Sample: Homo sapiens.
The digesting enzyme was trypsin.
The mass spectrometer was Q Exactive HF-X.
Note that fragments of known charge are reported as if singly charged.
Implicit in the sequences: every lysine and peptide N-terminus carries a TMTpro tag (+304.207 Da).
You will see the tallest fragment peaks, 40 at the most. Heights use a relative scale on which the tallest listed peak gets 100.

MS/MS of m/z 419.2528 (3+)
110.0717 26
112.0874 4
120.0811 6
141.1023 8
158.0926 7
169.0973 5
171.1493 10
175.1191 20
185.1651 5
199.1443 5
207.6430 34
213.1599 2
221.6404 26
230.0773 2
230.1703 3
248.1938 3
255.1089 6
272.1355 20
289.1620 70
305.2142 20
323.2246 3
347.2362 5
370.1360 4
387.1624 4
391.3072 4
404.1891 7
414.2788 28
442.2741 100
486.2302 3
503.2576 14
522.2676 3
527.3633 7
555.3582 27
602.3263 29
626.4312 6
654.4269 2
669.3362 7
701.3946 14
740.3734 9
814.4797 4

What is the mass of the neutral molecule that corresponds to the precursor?
1254.737 Da, the result of (m/z minus 1.00728) times 3.

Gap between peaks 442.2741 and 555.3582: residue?
The separation is 113.0841, consistent with leucine or isoleucine (L/I) at residue mass 113.0841.

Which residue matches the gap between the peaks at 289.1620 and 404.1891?
The observed gap, 115.0271, agrees with the residue mass of aspartate (D), 115.0269.

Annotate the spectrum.
b(1) at 442.2741 | y(2) at 289.1620 | y(5) at 602.3263 | a(1) at 414.2788 | b(2) at 555.3582 | b(1)++ at 221.6404 | Imm-H at 110.0717 | y(1) at 175.1191 | cleaved tag at 305.2142 | y(2)-NH3 at 272.1355 | y(6) at 701.3946 | y(4) at 503.2576 | VV-CO internal at 171.1493 | y(1)-NH3 at 158.0926 | y(3) at 404.1891 | a(2) at 527.3633 | a(3) at 626.4312 | LV-CO internal at 185.1651 | VV internal at 199.1443 | y(3)-NH3 at 387.1624 | Imm-R-NH3 at 112.0874 | y(7) at 814.4797 | y(4)-NH3 at 486.2302 | DN internal at 230.0773 | b(3) at 654.4269 | LV internal at 213.1599

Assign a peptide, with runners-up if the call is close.
1) HLVVVDNR, probability 0.99

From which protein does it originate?
H(+)/Cl(-) exchange transporter 7 (CLCN7, P51798), residues 768 to 775.